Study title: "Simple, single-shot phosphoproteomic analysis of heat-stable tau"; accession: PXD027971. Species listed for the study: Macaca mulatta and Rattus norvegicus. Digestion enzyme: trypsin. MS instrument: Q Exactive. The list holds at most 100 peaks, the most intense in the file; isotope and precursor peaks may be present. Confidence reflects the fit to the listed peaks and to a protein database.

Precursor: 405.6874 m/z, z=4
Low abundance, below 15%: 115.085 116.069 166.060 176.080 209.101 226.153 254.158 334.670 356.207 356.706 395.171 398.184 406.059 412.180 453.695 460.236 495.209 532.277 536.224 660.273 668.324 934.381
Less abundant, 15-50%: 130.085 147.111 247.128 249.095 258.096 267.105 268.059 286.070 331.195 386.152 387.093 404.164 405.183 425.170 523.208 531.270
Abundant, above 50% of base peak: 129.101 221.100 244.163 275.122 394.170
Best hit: EHHHHHHHAESPK, 99%
Mods: none; Share of listed intensity explained: 60%; Protein's organism: Rattus norvegicus; Measured neutral mass: 1618.720 Da; Order not shown by the fragments: E1-H2
Matched peaks: y1-H2O (129.101); y1-NH3 (130.085); y1 (147.111); internal HA (209.101); y2-H2O (226.153); y2 (244.163); internal HH-CO (247.128); b2-H2O (249.095); b2 (267.105); internal HH (275.122); y3 (331.195); y6²⁺ (334.670); b3-H2O (386.152); internal HHH (412.180); internal HAES (425.170); y4 (460.236); b4-H2O (523.208); y5 (531.270); y5 iso1 (532.277); b8-H2O²⁺ (536.224); b5-H2O (660.273); y6 (668.324); b7-H2O (934.381)